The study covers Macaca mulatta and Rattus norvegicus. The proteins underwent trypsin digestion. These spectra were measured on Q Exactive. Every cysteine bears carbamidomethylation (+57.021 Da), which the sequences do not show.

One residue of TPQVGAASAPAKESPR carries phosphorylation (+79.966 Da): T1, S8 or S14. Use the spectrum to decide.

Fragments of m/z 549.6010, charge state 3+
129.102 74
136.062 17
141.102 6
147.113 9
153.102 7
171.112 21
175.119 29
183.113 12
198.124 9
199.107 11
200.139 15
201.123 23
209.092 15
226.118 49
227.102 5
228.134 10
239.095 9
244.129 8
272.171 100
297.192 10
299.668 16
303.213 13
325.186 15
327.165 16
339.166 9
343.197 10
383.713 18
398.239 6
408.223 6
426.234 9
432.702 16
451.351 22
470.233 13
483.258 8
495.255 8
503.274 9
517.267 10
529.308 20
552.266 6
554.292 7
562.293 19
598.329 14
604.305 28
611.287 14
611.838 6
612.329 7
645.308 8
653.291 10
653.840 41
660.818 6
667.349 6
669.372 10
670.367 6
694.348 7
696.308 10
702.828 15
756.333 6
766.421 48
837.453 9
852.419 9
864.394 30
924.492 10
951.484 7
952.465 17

Modified at S14: TPQVGAASAPAKES(ph)PR. Judged by y(7)++ at 432.702, y(5)+ at 696.308 and y(7)+ at 864.394, the fit is to S14 and not to S8. A modification at S14 accounts for b(3)+ at 327.165, y(7)++ at 432.702 and y(7)+ at 864.394, whereas one at T1 does not.

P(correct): 0.99
Fragment ions:
272.171,y(2)+
226.118,internal-PQ
766.421,y(7)-H3PO4+
864.394,y(7)+
175.119,y(1)+
171.112,a(2)+
562.293,y(12)-H3PO4++
383.713,y(7)-H3PO4++
432.702,y(7)++
299.668,y(5)-H3PO4++
327.165,b(3)+
200.139,internal-AK
325.186,internal-PQV
611.287,y(12)++
598.329,y(5)-H3PO4+
470.233,y(4)-H3PO4+
199.107,b(2)+
669.372,y(6)-H3PO4+
924.492,y(9)-H3PO4+
696.308,y(5)+
297.192,internal-PAK
228.134,internal-QV
837.453,y(8)-H3PO4+
198.124,internal-PQ-CO
426.234,b(4)+
483.258,b(5)+
694.348,b(8)-H2O+
951.484,b(11)+
554.292,b(6)+
408.223,b(4)-H2O+
660.818,y(13)++
398.239,a(4)+